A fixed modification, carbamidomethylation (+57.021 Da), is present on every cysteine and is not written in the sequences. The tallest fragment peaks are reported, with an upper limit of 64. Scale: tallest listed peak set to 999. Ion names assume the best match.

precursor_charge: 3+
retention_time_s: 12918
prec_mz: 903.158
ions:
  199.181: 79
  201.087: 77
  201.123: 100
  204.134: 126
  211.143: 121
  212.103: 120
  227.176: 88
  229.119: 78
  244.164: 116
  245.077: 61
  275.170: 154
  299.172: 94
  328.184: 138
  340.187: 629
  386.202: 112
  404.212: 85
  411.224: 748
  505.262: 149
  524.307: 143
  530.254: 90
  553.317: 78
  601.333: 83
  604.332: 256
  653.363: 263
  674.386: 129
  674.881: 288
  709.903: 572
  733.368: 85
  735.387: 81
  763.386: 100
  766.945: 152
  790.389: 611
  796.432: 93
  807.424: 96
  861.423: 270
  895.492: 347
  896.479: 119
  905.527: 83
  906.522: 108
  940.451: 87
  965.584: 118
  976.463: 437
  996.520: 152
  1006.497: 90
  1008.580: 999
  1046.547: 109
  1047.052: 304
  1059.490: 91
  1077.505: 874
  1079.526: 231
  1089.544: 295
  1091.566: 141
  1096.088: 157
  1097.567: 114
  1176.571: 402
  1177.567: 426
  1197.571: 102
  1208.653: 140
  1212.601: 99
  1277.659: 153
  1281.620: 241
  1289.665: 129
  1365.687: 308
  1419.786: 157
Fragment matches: {"204.13": "y2 +GK", "275.17": "y3 +A", "404.21": "y4 +E", "505.26": "y5 +T", "604.33": "y6 +V", "733.37": "y7 +E", "790.39": "y8 +G", "861.42": "y9 +A", "976.46": "y10 +D", "1077.51": "y11 +T", "1176.57": "y12 +V", "1289.67": "y13 +L", "796.43": "b7", "895.49": "b8 +V", "1008.58": "b9 +L", "553.32": "b10 2+ +P", "674.39": "b12 2+ +LE", "709.90": "b13 2+ +A", "386.20": "y4-H2O", "1059.49": "y11-H2O", "530.25": "y11-H2O 2+", "1208.65": "b23-NH3 2+", "201.09": "EA internal", "201.12": "LS internal", "211.14": "LP internal", "229.12": "EV internal", "340.19": "PLE internal", "411.22": "PLEA internal", "524.31": "PLEAL internal", "1177.57": "y12 isotope"}
Likeliest peptide: [Carbamyl]-TVLSSHKVLPLEALVTDAGEVTEAGK (98%)
PTMs: carbamylation on the N-terminus | Elemental formula: C118H199N31O41 | Calculated monoisotopic mass: 2706.4440 Da | Cleavages seen: 17 of 25 | Protein's organism: Homo sapiens

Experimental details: The sample originates from Homo sapiens. Sample details: strain: LoVo. Proteins were proteolysed with trypsin. Precursor fragmentation: HCD.